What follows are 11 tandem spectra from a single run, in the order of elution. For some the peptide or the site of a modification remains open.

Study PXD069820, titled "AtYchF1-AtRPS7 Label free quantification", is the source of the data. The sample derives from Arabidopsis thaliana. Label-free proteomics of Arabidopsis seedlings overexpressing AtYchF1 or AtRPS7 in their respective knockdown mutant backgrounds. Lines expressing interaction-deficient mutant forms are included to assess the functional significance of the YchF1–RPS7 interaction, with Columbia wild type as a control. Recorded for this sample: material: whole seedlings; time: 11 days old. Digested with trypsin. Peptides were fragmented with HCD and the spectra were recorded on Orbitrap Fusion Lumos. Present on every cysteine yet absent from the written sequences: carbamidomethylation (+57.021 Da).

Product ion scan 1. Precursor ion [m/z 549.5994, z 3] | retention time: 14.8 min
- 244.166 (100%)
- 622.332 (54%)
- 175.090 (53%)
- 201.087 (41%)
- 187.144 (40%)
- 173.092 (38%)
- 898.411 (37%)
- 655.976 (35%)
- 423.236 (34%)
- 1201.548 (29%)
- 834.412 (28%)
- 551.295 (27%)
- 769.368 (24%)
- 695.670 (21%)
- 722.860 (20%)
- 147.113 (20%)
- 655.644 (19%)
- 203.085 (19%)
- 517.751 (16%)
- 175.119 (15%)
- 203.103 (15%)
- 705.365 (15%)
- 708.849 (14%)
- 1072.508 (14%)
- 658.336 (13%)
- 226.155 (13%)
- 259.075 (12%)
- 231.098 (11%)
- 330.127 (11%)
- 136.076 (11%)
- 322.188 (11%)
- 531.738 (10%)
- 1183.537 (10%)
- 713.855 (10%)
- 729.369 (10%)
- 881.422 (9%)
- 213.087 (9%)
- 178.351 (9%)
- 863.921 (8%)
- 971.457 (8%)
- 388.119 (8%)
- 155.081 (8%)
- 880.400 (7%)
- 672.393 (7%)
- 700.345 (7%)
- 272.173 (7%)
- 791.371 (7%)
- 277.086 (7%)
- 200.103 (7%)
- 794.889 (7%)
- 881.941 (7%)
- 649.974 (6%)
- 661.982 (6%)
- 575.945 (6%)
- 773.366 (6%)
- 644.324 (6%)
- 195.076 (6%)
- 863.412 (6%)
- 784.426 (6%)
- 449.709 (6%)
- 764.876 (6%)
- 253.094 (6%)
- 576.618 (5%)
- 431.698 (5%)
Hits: {"AMETYQEGLKHDPK": "60%"}
Explained peaks:
147.113  y1 +K
244.166  y2 +P
658.336  y11 2+
722.860  y12 2+ +E
203.085  b2 +AM
226.155  y2-H2O
713.855  y12-H2O 2+
175.090  a2
136.076  immonium Y

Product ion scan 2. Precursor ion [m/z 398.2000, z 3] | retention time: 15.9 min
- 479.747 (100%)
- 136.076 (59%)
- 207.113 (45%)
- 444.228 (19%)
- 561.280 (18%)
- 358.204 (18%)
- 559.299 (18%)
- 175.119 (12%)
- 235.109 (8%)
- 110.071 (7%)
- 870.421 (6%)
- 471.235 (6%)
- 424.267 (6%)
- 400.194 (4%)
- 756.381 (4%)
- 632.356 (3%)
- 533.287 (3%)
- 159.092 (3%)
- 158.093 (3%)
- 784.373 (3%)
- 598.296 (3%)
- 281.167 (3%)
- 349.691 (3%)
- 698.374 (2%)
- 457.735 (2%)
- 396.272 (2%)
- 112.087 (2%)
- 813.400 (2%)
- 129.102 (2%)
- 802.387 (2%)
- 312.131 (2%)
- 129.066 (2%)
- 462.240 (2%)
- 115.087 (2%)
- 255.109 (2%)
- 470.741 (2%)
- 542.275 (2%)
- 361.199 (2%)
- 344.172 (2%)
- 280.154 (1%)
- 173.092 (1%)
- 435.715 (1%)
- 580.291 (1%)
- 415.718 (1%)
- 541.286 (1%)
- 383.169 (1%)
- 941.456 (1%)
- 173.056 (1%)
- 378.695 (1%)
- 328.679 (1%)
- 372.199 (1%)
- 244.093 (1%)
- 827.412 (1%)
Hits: {"AYAGDRPTWR": "99%"}
Modified residues: none; Stretches of unproven order: P7-T8
Explained peaks:
175.119  y1 +R
361.199  y2 +W
559.299  y4 +PT
280.154  y4 2+
358.204  y5 2+ +R
415.718  y6 2+ +D
444.228  y7 2+ +G
479.747  y8 2+ +A
561.280  y9 2+ +Y
235.109  b2 +AY
158.093  y1-NH3
344.172  y2-NH3
541.286  y4-H2O
542.275  y4-NH3
698.374  y5-NH3
349.691  y5-NH3 2+
813.400  y6-NH3
870.421  y7-NH3
435.715  y7-NH3 2+
941.456  y8-NH3
470.741  y8-H2O 2+
471.235  y8-NH3 2+
207.113  a2
129.066  internal-AG
173.056  internal-GD
244.093  internal-AGD
400.194  internal-AGDR
112.087  immonium R-NH3
136.076  immonium Y
159.092  immonium W

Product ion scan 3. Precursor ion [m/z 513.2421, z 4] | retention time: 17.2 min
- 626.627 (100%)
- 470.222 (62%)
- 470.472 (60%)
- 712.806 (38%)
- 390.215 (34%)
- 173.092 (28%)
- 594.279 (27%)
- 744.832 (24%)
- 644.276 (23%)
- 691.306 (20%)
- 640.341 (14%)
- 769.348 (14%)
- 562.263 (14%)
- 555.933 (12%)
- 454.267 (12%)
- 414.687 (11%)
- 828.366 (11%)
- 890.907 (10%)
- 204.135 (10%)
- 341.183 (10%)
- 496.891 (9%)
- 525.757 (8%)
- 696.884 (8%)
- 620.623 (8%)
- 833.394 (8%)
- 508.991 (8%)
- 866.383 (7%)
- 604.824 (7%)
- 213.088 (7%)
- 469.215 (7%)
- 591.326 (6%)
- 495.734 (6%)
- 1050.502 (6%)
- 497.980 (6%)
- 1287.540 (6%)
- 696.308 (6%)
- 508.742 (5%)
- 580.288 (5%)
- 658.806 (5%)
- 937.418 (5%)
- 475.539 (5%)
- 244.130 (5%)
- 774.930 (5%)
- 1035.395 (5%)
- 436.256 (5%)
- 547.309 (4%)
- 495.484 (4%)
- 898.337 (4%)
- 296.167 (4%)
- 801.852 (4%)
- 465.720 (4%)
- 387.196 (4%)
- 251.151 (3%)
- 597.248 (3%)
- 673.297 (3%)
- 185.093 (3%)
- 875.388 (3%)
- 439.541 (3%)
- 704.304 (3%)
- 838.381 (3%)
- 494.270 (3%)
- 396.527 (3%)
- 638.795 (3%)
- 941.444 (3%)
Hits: {"ATPDKIHGCELHEGDWGK": "99%"}
Modified residues: only the fixed ones; Stretches of unproven order: G8-E10, G14-D15, G17-K18
Explained peaks:
204.135  y2 +GK
390.215  y3 +W
562.263  y5 +GD
691.306  y6 +E
828.366  y7 +H
414.687  y7 2+
941.444  y8 +L
1287.540  y11 +GCE
644.276  y11 2+
712.806  y12 2+ +H
475.539  y12 3+
769.348  y13 2+ +I
833.394  y14 2+ +K
555.933  y14 3+
890.907  y15 2+ +D
594.279  y15 3+
626.627  y16 3+ +P
470.222  y16 4+
495.484  y17 4+ +T
173.092  b2 +AT
673.297  y6-H2O
508.742  parent-H2O 4+
508.991  parent-NH3 4+
185.093  internal-PD-CO
213.088  internal-PD
244.130  internal-DK
251.151  internal-IH
341.183  internal-PDK
454.267  internal-PDKI
494.270  internal-DKIH
591.326  internal-PDKIH
470.472  y16 4+ M+1
495.734  y17 4+ M+1

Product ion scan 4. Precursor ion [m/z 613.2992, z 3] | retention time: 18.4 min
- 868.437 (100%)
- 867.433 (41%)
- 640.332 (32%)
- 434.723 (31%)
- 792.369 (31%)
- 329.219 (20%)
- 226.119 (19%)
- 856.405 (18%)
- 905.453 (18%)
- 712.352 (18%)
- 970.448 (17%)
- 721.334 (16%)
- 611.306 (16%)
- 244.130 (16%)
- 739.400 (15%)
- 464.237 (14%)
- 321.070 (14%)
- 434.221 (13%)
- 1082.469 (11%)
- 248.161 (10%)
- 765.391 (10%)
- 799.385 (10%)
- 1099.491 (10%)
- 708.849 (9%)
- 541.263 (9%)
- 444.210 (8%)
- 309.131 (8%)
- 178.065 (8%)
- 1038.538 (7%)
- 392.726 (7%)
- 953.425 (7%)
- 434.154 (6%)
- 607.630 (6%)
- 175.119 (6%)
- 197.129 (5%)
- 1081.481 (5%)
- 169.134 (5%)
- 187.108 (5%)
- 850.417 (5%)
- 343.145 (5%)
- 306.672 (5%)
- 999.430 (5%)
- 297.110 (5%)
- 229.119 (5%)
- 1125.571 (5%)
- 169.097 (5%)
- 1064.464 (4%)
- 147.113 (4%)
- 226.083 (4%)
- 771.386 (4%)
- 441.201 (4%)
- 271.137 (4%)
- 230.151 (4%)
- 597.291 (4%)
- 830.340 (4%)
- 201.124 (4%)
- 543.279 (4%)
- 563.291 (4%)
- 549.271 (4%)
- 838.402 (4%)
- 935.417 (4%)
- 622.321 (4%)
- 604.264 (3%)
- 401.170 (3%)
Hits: {"AKDEPVVENGSTFSETK": "99%"}
Modified residues: none; Stretches of unproven order: A1-E4, S14-E15
Explained peaks:
147.113  y1 +K
248.161  y2 +T
464.237  y4 +SE
611.306  y5 +F
712.352  y6 +T
799.385  y7 +S
856.405  y8 +G
970.448  y9 +N
1099.491  y10 +E
444.210  b4
541.263  b5 +P
271.137  b5 2+
640.332  b6 +V
739.400  b7 +V
868.437  b8 +E
434.723  b8 2+
230.151  y2-H2O
838.402  y8-H2O
953.425  y9-NH3
1081.481  y10-H2O
1082.469  y10-NH3
622.321  b6-H2O
607.630  parent-NH3 3+
169.134  internal-PV-CO
197.129  internal-PV
201.124  internal-VE-CO
229.119  internal-VE
244.130  internal-KD
441.201  internal-DEPV

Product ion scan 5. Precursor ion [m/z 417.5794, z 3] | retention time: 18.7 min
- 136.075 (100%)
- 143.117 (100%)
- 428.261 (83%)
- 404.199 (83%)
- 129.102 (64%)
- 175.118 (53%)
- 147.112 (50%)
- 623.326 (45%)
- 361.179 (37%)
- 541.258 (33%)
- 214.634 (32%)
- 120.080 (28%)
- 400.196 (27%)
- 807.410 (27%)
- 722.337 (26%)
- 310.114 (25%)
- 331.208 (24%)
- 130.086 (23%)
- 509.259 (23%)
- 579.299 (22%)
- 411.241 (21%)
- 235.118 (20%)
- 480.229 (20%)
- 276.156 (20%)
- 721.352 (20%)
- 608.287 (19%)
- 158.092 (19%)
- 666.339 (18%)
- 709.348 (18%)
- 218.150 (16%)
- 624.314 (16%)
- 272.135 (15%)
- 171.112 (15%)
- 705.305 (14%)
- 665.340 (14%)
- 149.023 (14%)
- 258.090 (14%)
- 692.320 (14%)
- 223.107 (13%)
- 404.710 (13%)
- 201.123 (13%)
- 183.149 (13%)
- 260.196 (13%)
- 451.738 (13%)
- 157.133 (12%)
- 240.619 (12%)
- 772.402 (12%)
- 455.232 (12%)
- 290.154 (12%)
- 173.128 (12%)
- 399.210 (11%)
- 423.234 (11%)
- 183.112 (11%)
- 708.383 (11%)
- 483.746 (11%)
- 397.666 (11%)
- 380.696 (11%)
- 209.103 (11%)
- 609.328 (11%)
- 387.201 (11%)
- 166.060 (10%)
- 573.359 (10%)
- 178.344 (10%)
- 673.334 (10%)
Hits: {"HRGEVVEILAK": "99%"}
Modified residues: none; Stretches of unproven order: H1-E4
Explained peaks:
147.112  y1 +K
218.150  y2 +A
573.359  y5 +EIL
480.229  b4
240.619  b4 2+
579.299  b5 +V
290.154  b5 2+
807.410  b7 +VE
129.102  y1-H2O
130.086  y1-NH3
201.123  y2-NH3
276.156  b2-H2O

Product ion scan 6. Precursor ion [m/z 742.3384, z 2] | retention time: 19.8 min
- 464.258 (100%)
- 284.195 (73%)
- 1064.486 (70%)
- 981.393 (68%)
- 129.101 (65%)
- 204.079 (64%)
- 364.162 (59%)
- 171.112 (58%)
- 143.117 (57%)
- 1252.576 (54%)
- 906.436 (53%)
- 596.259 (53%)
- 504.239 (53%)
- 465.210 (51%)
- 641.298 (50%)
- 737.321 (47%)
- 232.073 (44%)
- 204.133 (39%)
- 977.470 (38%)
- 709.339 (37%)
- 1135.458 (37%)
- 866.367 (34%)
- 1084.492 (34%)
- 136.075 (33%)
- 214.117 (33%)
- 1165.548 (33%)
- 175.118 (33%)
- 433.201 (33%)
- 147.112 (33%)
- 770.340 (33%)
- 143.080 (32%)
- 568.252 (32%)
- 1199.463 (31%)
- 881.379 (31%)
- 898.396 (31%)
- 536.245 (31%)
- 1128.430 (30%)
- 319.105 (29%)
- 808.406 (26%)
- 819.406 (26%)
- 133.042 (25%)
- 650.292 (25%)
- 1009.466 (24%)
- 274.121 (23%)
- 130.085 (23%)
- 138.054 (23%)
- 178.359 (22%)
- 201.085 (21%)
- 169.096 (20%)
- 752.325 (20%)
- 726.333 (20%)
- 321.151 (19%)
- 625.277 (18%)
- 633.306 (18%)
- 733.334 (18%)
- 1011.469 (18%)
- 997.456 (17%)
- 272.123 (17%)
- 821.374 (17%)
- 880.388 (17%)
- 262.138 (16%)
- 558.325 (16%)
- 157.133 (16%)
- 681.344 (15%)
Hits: {"CASTSASSVNGWTR": "90%"}
Modified residues: only the fixed ones; Stretches of unproven order: C1-A2, T4-S5, S8-V9, N10-T13
Explained peaks:
175.118  y1 +R
633.306  y5
819.406  y7 +SV
906.436  y8 +S
977.470  y9 +A
1165.548  y11 +TS
1252.576  y12 +S
232.073  b2 +CA
319.105  b3 +S
133.042  a1
204.079  a2
Probable co-eluting peptide: GILAM[Oxidation]DESNATCGK, 2+, precursor 741.83. Ions: y1 147.112, b2 171.112, y2 204.133, b3 284.195, y3 364.162, y4 465.210, y5 536.245, y6 650.292, y7 737.321, y8 866.367, y9 981.393, y11 1199.463

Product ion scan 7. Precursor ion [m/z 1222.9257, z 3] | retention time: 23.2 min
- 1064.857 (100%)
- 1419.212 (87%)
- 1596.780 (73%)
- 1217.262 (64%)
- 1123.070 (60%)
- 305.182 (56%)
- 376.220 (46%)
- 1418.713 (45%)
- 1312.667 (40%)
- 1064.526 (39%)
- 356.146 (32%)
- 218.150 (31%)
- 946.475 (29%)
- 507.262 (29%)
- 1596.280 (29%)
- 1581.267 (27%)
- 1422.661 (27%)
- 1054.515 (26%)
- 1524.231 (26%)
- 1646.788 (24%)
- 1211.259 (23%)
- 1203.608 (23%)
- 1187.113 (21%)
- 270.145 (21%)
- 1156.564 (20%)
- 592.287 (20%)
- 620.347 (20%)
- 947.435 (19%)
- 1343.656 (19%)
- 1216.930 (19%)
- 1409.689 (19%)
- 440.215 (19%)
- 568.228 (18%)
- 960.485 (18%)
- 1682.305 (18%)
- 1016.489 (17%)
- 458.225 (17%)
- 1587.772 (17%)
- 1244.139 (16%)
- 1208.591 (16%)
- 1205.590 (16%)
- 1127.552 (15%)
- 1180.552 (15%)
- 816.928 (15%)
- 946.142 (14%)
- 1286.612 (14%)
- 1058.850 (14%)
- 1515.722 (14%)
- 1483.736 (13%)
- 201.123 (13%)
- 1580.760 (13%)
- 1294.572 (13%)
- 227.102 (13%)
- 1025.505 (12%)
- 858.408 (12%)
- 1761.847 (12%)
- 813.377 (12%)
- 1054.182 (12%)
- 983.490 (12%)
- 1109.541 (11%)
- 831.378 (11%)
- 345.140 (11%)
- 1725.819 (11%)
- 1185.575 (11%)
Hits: {"LSSSTPEEPDHNKPVEGTETATRPATNAELMASAK": "99%"}
Modified residues: none; Stretches of unproven order: L1-S2, P6-E8, P9-D10, P14-E16, G17-E19, T20-R23, P24-E29, A34-K35
Explained peaks:
218.150  y2 +AK
305.182  y3 +S
376.220  y4 +A
507.262  y5 +M
620.347  y6 +L
1203.608  y12
816.928  y16 2+
960.485  y19 2+ +GTE
1123.070  y22 2+ +PVE
1187.113  y23 2+ +K
1244.139  y24 2+ +N
1312.667  y25 2+ +H
1418.713  y27 2+ +PD
1596.280  y30 2+ +PEE
1646.788  y31 2+ +T
201.123  b2 +LS
831.378  b8
1294.572  b12
1422.661  b13 +K
1524.231  b29 2+
1580.760  b30 2+ +L
1016.489  y20-NH3 2+
1409.689  y27-H2O 2+
1587.772  y30-NH3 2+
270.145  b3-H2O
458.225  b5-H2O
813.377  b8-H2O
1515.722  b29-NH3 2+
1216.930  parent-H2O 3+
1217.262  parent-NH3 3+
227.102  internal-PE
356.146  internal-PEE
568.228  internal-PEEPD
592.287  internal-PDHNK
1419.212  y27 2+ M+1
1581.267  b30 2+ M+1
1596.780  y30 2+ M+1

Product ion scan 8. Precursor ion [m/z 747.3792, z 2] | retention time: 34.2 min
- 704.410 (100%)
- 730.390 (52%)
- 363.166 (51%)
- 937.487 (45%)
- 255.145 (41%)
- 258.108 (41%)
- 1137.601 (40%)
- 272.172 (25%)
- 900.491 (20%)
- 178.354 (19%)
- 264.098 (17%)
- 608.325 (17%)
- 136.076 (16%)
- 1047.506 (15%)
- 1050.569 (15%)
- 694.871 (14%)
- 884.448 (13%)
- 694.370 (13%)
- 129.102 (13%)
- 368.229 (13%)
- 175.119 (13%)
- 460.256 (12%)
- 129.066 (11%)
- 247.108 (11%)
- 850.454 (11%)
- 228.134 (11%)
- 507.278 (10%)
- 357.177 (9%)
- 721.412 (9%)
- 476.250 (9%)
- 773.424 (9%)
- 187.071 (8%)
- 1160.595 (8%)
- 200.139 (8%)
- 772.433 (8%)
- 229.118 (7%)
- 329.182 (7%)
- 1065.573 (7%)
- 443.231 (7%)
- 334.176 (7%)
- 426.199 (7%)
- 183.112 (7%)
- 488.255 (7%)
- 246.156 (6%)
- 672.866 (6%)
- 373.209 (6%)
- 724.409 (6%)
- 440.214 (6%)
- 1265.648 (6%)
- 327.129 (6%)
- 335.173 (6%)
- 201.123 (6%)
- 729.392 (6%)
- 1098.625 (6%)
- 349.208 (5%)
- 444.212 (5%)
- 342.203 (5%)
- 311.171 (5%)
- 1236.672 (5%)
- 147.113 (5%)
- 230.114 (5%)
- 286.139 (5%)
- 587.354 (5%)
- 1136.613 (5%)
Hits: {"YGILYCHVIEAR": "90%"}
Modified residues: only the fixed ones; From protein: 12-oxophytodienoate reductase 1 (OPR1, Q8LAH7); Stretches of unproven order: Y1-I3, V8-E10
Explained peaks:
175.119  y1 +R
246.156  y2 +A
587.354  y5 +VIE
724.409  y6 +H
884.448  y7 +C
1047.506  y8 +Y
1160.595  y9 +L
334.176  b3 +YGI
136.076  immonium Y
Probable co-eluting peptide: AGEVSISEITGTTTK, 2+, precursor 747.39. Ions: b2 129.066, y1 147.113, b3 258.108, y3 349.208, b4 357.177, b5 444.212, y5 507.278, y6 608.325, y7 721.412, y8 850.454, y9 937.487, y10 1050.569, y11 1137.601, y12 1236.672

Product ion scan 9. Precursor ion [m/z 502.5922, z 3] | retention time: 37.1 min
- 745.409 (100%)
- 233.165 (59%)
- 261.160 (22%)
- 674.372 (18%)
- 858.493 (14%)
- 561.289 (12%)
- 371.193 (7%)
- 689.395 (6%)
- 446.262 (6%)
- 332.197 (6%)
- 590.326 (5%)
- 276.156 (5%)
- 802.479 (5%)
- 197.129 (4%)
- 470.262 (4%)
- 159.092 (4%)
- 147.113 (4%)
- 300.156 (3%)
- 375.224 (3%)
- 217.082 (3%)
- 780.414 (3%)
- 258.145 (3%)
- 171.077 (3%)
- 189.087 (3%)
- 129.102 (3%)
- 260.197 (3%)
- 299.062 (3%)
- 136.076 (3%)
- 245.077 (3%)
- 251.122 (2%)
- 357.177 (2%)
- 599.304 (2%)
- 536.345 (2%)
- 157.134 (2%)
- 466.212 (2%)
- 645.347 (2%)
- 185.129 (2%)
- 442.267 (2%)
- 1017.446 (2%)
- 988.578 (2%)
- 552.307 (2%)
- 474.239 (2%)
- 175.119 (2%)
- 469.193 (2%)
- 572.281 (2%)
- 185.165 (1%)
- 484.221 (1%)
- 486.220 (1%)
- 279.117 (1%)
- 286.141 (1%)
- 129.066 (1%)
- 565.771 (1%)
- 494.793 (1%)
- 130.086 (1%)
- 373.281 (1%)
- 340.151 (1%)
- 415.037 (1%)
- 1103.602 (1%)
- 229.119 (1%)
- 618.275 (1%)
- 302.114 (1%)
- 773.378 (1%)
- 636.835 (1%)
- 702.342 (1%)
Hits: {"TDWDSVIVSEAKR": "90%"}
Modified residues: none; Stretches of unproven order: T1-D2, S5-V6, S9-K12
Explained peaks:
175.119  y1 +R
590.326  y5
689.395  y6 +V
802.479  y7 +I
988.578  y9 +SV
494.793  y9 2+
1103.602  y10 +D
552.307  y10 2+
645.347  y11 2+ +W
217.082  b2 +TD
636.835  y11-NH3 2+
189.087  a2
159.092  immonium W
Probable co-eluting peptide: FLAIDAVEK, 2+, precursor 503.28. Ions: y1 147.113, b2 261.160, y2 276.156, b3 332.197, y3 375.224, y4 446.262, y5 561.289, y6 674.372, y7 745.409, y8 858.493

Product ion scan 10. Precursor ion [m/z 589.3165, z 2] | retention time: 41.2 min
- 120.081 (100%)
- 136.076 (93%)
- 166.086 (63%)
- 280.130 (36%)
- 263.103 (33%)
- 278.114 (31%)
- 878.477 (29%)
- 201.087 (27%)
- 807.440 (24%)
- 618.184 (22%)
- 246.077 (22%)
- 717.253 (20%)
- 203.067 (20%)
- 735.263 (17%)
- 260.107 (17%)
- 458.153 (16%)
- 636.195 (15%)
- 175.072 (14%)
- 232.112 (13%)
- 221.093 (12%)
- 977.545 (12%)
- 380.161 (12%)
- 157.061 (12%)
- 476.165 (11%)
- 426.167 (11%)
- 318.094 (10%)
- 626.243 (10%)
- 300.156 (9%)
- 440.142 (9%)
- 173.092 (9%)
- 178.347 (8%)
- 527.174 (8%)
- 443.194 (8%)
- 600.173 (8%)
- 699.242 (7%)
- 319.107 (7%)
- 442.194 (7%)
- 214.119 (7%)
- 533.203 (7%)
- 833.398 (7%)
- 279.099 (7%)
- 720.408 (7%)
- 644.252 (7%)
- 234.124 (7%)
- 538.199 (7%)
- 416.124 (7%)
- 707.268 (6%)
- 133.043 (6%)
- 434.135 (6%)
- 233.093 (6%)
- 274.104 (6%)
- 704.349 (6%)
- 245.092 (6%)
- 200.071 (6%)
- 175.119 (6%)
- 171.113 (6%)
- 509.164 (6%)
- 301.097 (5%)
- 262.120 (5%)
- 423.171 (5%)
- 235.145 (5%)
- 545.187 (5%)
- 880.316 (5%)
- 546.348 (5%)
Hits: {"AEVASMTSLLR": "90%"}
Modified residues: none; Stretches of unproven order: A1-E2, M6-L10
Explained peaks:
175.119  y1 +R
720.408  y6
807.440  y7 +S
878.477  y8 +A
977.545  y9 +V
201.087  b2 +AE
300.156  b3 +V
173.092  a2
Probable co-eluting peptide: SDDGTCVYNF, 2+, precursor 589.23. Ions: y1 166.086, b2 203.067, y2 280.130, b3 318.094, y3 443.194, b5 476.165, b6 636.195, b7 735.263

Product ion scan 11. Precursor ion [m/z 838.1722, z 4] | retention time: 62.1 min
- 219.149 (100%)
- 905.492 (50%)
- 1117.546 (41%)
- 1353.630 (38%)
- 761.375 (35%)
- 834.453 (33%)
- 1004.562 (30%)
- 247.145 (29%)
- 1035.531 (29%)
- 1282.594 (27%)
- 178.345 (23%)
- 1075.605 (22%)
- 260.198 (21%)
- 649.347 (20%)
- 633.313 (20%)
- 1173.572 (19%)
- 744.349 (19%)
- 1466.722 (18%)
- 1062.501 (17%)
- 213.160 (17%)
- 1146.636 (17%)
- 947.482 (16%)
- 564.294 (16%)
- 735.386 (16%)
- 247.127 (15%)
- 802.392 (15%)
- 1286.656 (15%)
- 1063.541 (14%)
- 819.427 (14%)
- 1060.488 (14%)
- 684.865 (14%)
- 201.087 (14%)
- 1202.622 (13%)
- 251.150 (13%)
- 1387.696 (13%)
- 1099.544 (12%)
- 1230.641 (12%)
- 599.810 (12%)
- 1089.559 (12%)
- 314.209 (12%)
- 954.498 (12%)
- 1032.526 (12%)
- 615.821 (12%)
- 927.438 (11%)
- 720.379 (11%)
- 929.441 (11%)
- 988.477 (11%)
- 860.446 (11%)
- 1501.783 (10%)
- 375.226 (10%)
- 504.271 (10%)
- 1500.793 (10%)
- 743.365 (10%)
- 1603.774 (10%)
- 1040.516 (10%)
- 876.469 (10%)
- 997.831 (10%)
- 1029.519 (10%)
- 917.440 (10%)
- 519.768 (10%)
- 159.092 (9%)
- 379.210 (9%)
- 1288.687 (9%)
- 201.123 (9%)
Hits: {"FVLSAGHGCMLLYALLHLAGYDSVQEEDLK": "99%"}
Modified residues: only the fixed ones; From protein: Transketolase-1, chloroplastic (TKL-1, Q8RWV0); Stretches of unproven order: F1-V2, L3-C9, Y13-L16, G20-Y21, L29-K30
Explained peaks:
260.198  y2 +LK
375.226  y3 +D
504.271  y4 +E
633.313  y5 +E
761.375  y6 +Q
860.446  y7 +V
947.482  y8 +S
1062.501  y9 +D
1282.594  y11 +GY
1353.630  y12 +A
1466.722  y13 +L
1603.774  y14 +H
802.392  y14 2+
1032.526  y18 2+
247.145  b2 +FV
929.441  b9
1060.488  b10 +M
1173.572  b11 +L
1286.656  b12 +L
743.365  y6-H2O
744.349  y6-NH3
1202.622  y21-NH3 2+
219.149  a2
201.123  internal-LS
213.160  internal-VL
251.150  internal-LH
379.210  internal-HLAG